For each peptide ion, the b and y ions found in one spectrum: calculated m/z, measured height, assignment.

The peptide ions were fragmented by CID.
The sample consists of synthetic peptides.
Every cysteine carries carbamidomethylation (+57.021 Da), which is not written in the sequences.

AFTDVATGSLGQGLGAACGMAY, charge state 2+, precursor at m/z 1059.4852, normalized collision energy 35
```
384.159,2 <y3>
435.187,5 <b4>
441.180,5 <y4>
534.256,22 <b5>
601.211,28 <y5>
605.293,21 <b6>
672.248,23 <y6>
706.341,18 <b7>
743.285,8 <y7>
763.362,11 <b8>
800.307,53 <y8>
850.394,21 <b9>
913.391,13 <y9>
963.478,28 <b10>
970.412,100 <y10>
1020.500,12 <b11>
1098.471,11 <y11>
1148.558,44 <b12>
1155.492,77 <y12>
1205.580,10 <b13>
1268.576,28 <y13>
1318.664,57 <b14>
1355.608,11 <y14>
1375.685,12 <b15>
1412.630,26 <y15>
1446.722,26 <b16>
1513.677,31 <y16>
1517.759,28 <b17>
1584.714,24 <y17>
1677.790,10 <b18>
1683.783,3 <y18>
1734.812,4 <b19>
1798.810,2 <y19>
1865.852,2 <b20>
```

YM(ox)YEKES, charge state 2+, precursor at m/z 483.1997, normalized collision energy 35
```
235.092,6 <y2>
246.619,7 <y4^2>
311.106,32 <b2>
328.150,1 <y5^2>
401.668,3 <y6^2>
430.678,2 <b6^2>
474.169,47 <b3>
492.230,6 <y4>
655.293,100 <y5>
731.307,9 <b5>
802.329,8 <y6>
```

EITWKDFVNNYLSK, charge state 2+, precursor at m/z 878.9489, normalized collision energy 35
```
344.182,4 <b3>
347.229,7 <y3>
460.729,3 <b7^2>
510.292,15 <y4>
530.261,14 <b4>
550.275,2 <y9^2>
567.285,2 <b9^2>
614.322,19 <y10^2>
624.335,36 <y5>
658.356,2 <b5>
705.838,7 <b11^2>
707.362,39 <y11^2>
738.378,6 <y6>
757.886,100 <y12^2>
762.380,6 <b12^2>
773.383,14 <b6>
805.896,12 <b13^2>
814.428,17 <y13^2>
837.446,23 <y7>
984.515,1 <y8>
1019.520,1 <b8>
1133.563,14 <b9>
1227.637,35 <y10>
1247.605,3 <b10>
1410.669,4 <b11>
1413.716,6 <y11>
1514.764,4 <y12>
1523.753,7 <b12>
1610.785,4 <b13>
```

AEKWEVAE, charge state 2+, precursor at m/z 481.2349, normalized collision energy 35
```
148.060,34 <y1>
201.087,26 <b2>
219.098,65 <y2>
258.134,1 <b4^2>
318.166,16 <y3>
329.182,6 <b3>
372.190,7 <b6^2>
381.195,3 <y6^2>
407.708,18 <b7^2>
445.716,4 <y7^2>
447.209,7 <y4>
515.261,10 <b4>
633.288,20 <y5>
644.304,27 <b5>
743.372,100 <b6>
761.383,60 <y6>
814.409,91 <b7>
890.425,1 <y7>
```

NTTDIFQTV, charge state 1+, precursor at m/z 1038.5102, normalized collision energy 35
```
347.193,3 <y3>
432.173,16 <b4>
494.261,16 <y4>
545.257,38 <b5>
607.345,5 <y5>
692.325,48 <b6>
722.372,4 <y6>
820.384,75 <b7>
823.420,9 <y7>
921.431,100 <b8>
924.467,4 <y8>
```

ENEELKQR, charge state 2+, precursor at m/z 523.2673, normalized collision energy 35
```
175.119,14 <y1>
303.178,43 <y2>
401.725,14 <y6^2>
431.272,57 <y3>
436.211,14 <b7^2>
458.746,100 <y7^2>
502.178,71 <b4>
544.357,29 <y4>
673.399,43 <y5>
802.442,14 <y6>
```

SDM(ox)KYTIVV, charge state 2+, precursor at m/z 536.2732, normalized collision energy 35
```
217.155,12 <y2>
330.239,1 <y3>
428.199,10 <b7^2>
431.286,1 <y4>
435.244,2 <y7^2>
478.197,100 <b4>
641.260,2 <b5>
722.445,2 <y6>
742.308,4 <b6>
855.392,42 <b7>
869.480,2 <y7>
954.460,13 <b8>
```

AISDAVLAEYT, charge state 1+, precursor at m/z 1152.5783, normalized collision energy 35
```
458.225,1 <b5>
557.293,9 <b6>
596.293,3 <y5>
670.377,13 <b7>
695.361,2 <y6>
741.414,18 <b8>
870.457,61 <b9>
968.457,1 <y9>
1033.520,100 <b10>
```

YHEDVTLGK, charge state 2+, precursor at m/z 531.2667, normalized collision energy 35
```
204.134,6 <y2>
273.103,8 <b4^2>
301.130,73 <b2>
317.218,4 <y3>
418.266,7 <y4>
430.172,13 <b3>
449.735,92 <y8^2>
458.214,1 <b8^2>
517.334,12 <y5>
545.199,5 <b4>
632.361,17 <y6>
644.267,4 <b5>
745.315,3 <b6>
761.404,100 <y7>
858.399,6 <b7>
898.463,3 <y8>
915.421,4 <b8>
```

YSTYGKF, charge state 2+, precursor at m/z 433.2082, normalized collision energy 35
```
166.086,14 <y1>
251.103,54 <b2>
257.637,4 <y4^2>
294.181,2 <y2>
308.160,8 <y5^2>
351.203,24 <y3>
352.150,16 <b3>
514.266,34 <y4>
515.214,14 <b4>
572.235,2 <b5>
615.314,100 <y5>
700.330,20 <b6>
702.346,22 <y6>
```

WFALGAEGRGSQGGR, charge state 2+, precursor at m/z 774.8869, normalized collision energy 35
```
232.140,2 <y2>
289.162,52 <y3>
334.155,58 <b2>
359.191,2 <y7^2>
387.702,67 <y8^2>
405.192,98 <b3>
417.220,12 <y4>
452.223,5 <y9^2>
487.742,10 <y10^2>
494.754,5 <b9^2>
504.252,18 <y5>
516.253,20 <y11^2>
518.276,8 <b4>
561.274,100 <y6>
572.794,32 <y12^2>
575.298,8 <b5>
608.313,50 <y13^2>
630.810,5 <b12^2>
646.335,15 <b6>
659.320,2 <b13^2>
681.847,18 <y14^2>
687.831,8 <b14^2>
717.375,8 <y7>
832.399,5 <b8>
903.439,5 <y9>
974.476,8 <y10>
988.500,45 <b9>
1031.498,20 <y11>
1045.521,8 <b10>
1132.553,10 <b11>
1144.582,5 <y12>
1215.619,8 <y13>
1260.612,10 <b12>
1317.633,5 <b13>
1374.655,32 <b14>
```

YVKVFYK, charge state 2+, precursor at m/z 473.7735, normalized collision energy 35
```
147.113,3 <y1>
263.139,16 <b2>
310.176,6 <y2>
342.708,6 <y5^2>
391.234,2 <b3>
392.242,5 <y6^2>
457.245,9 <y3>
490.302,6 <b4>
556.313,26 <y4>
637.371,5 <b5>
684.408,100 <y5>
783.476,8 <y6>
800.434,13 <b6>
```